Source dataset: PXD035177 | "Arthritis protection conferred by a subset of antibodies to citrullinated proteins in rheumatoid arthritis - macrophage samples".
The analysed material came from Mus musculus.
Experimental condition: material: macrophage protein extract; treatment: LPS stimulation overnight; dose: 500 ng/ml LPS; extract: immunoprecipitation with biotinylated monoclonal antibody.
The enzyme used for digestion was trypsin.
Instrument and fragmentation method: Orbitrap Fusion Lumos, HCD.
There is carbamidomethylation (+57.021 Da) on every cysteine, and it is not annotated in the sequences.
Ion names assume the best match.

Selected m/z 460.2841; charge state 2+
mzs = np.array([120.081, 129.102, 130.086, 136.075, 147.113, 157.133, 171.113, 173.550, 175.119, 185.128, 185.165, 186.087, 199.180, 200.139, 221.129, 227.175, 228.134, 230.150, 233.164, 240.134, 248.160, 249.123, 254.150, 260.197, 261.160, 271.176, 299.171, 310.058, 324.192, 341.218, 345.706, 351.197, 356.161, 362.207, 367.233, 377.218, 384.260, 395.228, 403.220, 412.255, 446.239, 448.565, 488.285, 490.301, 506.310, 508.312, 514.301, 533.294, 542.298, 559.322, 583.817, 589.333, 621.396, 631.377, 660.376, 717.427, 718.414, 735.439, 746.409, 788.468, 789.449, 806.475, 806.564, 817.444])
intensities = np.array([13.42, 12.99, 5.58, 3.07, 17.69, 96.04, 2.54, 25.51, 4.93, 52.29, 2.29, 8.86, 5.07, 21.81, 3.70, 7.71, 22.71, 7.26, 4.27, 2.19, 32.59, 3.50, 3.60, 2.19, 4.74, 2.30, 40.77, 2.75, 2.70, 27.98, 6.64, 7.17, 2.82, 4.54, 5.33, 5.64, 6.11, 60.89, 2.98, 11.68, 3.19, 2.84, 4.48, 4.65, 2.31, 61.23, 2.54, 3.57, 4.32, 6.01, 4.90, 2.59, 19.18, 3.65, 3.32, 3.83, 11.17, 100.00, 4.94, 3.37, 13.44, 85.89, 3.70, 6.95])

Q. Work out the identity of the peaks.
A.
147.113,y1
248.160,y2
395.228,y3
508.312,y4
621.396,y5
735.439,y6
806.475,y7
185.128,b2
299.171,b3
412.255,b4
129.102,y1-H2O
130.086,y1-NH3
230.150,y2-H2O
377.218,y3-H2O
490.301,y4-H2O
717.427,y6-H2O
718.414,y6-NH3
788.468,y7-H2O
789.449,y7-NH3
157.133,a2
271.176,a3
384.260,a4
186.087,internal-AN
199.180,internal-IL-CO
200.139,internal-NI-CO
221.129,internal-FT-CO
227.175,internal-IL
228.134,internal-NI
233.164,internal-LF-CO
249.123,internal-FT
261.160,internal-LF
341.218,internal-NIL
362.207,internal-LFT
488.285,internal-NILF
120.081,imm F

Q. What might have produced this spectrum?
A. LANILFTK [99%]

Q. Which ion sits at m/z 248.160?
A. At m/z 248.160: y2, corresponding to the last 2 residues (TK), charge 1+.

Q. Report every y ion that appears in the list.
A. y1, y2, y3, y4, y5, y6 and y7.

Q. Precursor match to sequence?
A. By calculation the m/z is 460.2842, which means an error of -0.2 ppm.